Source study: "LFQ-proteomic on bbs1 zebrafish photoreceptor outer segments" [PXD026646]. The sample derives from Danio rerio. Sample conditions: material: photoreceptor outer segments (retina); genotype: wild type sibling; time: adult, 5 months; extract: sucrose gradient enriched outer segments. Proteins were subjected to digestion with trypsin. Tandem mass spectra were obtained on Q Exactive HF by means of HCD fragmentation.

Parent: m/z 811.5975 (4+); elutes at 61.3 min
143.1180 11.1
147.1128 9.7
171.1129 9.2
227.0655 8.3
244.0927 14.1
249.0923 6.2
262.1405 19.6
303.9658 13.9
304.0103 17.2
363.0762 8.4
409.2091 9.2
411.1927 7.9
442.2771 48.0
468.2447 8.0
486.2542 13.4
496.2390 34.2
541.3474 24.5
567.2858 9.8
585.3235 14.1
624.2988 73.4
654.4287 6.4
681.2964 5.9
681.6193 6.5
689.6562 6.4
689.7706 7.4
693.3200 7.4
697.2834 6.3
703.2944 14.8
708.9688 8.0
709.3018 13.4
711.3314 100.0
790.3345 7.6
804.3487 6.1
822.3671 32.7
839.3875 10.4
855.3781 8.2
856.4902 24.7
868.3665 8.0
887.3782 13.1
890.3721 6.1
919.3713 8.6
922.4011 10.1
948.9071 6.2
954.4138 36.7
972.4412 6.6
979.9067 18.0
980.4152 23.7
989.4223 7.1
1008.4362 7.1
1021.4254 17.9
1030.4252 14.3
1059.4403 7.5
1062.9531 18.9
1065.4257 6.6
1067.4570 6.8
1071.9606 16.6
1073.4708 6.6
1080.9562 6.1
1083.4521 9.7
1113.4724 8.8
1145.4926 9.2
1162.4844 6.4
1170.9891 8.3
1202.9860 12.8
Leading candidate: M[Oxidation]TVAHM[Oxidation]WFDNQIHEADTTEDQSGASFDK, high, 99%
Formula: C137H199N37O51S2; Precursor error: +1.6 ppm; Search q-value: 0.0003; Protein match: Sodium/potassium-transporting ATPase subunit alpha (atp1a3a, Q6P271); Taxon: Danio rerio; Residues the ladder does not order: M1-T2, V3-M6, W7-Q11, I12-H13, E14-A15
Annotation:
147.1128	y1 +K
262.1405	y2 +D
409.2091	y3 +F
496.2390	y4 +S
567.2858	y5 +A
624.2988	y6 +G
711.3314	y7 +S
839.3875	y8 +Q
954.4138	y9 +D
1083.4521	y10 +E
249.0923	b2 +M[Oxidation]T
703.2944	b6
697.2834	b11(2+)
822.3671	b13(2+) +IH
922.4011	b15(2+) +EA
979.9067	b16(2+) +D
1030.4252	b17(2+) +T
1080.9562	b18(2+) +T
1145.4926	b19(2+) +E
1202.9860	b20(2+) +D
693.3200	y7-18
411.1927	y8-18(2+)
972.4412	b8-64
1021.4254	b17-18(2+)
1071.9606	b18-18(2+)
143.1180	internal VA-28
171.1129	internal VA
244.0927	internal DQ
980.4152	b16(2+) iso1